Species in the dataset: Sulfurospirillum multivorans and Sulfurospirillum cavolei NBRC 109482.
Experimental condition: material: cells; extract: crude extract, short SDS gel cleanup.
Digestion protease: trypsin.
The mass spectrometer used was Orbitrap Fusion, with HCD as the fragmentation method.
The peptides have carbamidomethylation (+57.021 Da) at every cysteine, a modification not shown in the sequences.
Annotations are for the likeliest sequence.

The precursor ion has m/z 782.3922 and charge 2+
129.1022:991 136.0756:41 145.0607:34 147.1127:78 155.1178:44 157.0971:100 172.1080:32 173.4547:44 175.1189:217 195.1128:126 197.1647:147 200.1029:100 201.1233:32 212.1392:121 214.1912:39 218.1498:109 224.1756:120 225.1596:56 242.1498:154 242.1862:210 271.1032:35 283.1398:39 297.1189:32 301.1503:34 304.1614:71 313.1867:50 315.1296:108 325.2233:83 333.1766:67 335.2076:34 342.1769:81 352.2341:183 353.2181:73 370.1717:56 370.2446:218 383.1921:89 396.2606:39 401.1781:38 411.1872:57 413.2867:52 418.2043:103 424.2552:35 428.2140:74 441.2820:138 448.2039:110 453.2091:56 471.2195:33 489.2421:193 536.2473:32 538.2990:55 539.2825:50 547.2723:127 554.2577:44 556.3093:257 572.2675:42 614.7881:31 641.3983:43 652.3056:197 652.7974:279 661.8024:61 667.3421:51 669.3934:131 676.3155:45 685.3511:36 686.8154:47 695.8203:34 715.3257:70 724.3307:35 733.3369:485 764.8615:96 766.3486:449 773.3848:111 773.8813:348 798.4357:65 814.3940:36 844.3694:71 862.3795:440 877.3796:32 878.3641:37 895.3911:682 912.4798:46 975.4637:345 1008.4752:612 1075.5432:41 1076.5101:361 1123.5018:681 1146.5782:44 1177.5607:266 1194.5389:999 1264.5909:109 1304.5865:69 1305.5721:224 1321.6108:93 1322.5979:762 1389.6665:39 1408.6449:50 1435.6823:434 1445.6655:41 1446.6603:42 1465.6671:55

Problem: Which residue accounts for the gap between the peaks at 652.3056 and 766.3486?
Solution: Subtraction gives 114.0430, which matches the residue mass of asparagine (N) (114.0429).

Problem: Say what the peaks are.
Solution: y1 +R = 175.1189; y2 +E = 304.1614; y3 +N = 418.2043; y4 +A = 489.2421; y5 +Y = 652.3056; y6 +N = 766.3486; y7 +E = 895.3911; y7++ = 448.2039; y8 +I = 1008.4752; y9 +D = 1123.5018; y10 +A = 1194.5389; y11 +Q = 1322.5979; y11++ = 661.8024; y12 +L = 1435.6823; b2 +KL = 242.1862; b3 +Q = 370.2446; b4 +A = 441.2820; b5 +D = 556.3093; b6 +I = 669.3934; b7 +E = 798.4357; b8 +N = 912.4798; b9 +Y = 1075.5432; b10 +A = 1146.5782; b12 +NE = 1389.6665; y3-NH3 = 401.1781; y7-H2O = 877.3796; y7-NH3 = 878.3641; y11-H2O = 1304.5865; y11-NH3 = 1305.5721; y11-H2O++ = 652.7974; b2-H2O = 224.1756; b2-NH3 = 225.1596; b3-H2O = 352.2341; b3-NH3 = 353.2181; b4-NH3 = 424.2552; b5-H2O = 538.2990; b5-NH3 = 539.2825; a2 = 214.1912; a4 = 413.2867; a6 = 641.3983; precursor-H2O++ = 773.3848; precursor-NH3++ = 773.8813; int QA-CO = 172.1080; int QA = 200.1029; int LQ = 242.1498; int LQA = 313.1867; int QAD = 315.1296; int LQAD = 428.2140; imm(Y) = 136.0756

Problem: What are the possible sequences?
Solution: KLQADIENYANER
Probability correct: 0.99
Close rivals: none found

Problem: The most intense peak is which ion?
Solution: At m/z 1194.5389: y10, corresponding to the last 10 residues (ADIENYANER), charge 1+.

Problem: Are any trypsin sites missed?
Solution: 1, on the C-terminal side of K1.

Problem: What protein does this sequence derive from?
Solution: HTH lysR-type domain-containing protein (CFH80_07240, A0A2D3WA85, Sulfurospirillum cavolei), residues 217 to 229 (shared; other genes: 1).

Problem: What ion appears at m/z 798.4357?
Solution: The signal at m/z 798.4357 is annotated b7: the first 7 residues (KLQADIE), charge 1+.